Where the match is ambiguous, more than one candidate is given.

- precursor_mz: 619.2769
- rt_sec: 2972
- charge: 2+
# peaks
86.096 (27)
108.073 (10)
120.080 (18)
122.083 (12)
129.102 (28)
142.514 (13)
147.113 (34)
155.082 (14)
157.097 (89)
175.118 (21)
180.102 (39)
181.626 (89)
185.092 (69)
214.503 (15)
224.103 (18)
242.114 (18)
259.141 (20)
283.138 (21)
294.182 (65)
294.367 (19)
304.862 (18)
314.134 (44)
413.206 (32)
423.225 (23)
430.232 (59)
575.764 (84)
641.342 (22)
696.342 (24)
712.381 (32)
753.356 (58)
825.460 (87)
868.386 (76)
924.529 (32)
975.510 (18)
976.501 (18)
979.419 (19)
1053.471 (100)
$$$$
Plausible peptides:
  SPGQDGSWEFK (confidence 99%)
Mods: none
Formula: C55H76N14O19
Mass error: -1.5 ppm
Explained intensity: 55%
Bonds covered: 9 of 10
Peptide ends: one end was not made by the enzyme
Fragment matches: 120.080 -> immonium F, 129.102 -> y1-H2O, 147.113 -> y1, 155.082 -> internal PG, 157.097 -> a2, 185.092 -> b2, 224.103 -> b3-H2O, 242.114 -> b3, 283.138 -> internal PGQ, 294.182 -> y2, 423.225 -> y3, 575.764 -> y10 2+, 696.342 -> y5, 753.356 -> y6, 868.386 -> y7, 979.419 -> y8-NH3, 1053.471 -> y9

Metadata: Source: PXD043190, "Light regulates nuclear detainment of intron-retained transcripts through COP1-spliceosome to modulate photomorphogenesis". Species sampled: Arabidopsis thaliana. Experimental condition: genotype: DCS1 overexpression (YFP tag); treatment: immunoprecipitation bait DCS1 (YFP tag). Digest: trypsin. Acquisition details: instrument Orbitrap Fusion, fragmentation HCD.